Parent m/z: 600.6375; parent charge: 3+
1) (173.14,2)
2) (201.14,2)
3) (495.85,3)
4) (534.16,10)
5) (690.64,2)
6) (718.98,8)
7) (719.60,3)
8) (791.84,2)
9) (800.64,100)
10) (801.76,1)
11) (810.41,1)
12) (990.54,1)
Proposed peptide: SIYGNKFPDENFQLK
Estimated probability: 90%
Not ruled out: none close
Modifications: none | Precursor error: +0.9 ppm | Backbone bonds with an ion: 3 of 14 | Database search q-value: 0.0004 | Order taken from the database: S1-I2, G4-F7, P8-K15
Peak annotations:
a2	173.14
b2	201.14
y8++	495.85
y13+++	534.16
y12++	718.98
y13++	800.64
b7	810.41
y8	990.54

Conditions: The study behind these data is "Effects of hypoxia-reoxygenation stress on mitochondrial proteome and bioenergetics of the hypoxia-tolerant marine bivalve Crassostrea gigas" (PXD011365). The sample comes from Magallana gigas. Experimental condition: material: gill mitochondria. Digestion was done with trypsin. Fragmentation = CID. MS2 resolution: low (0.5 m/z tolerance).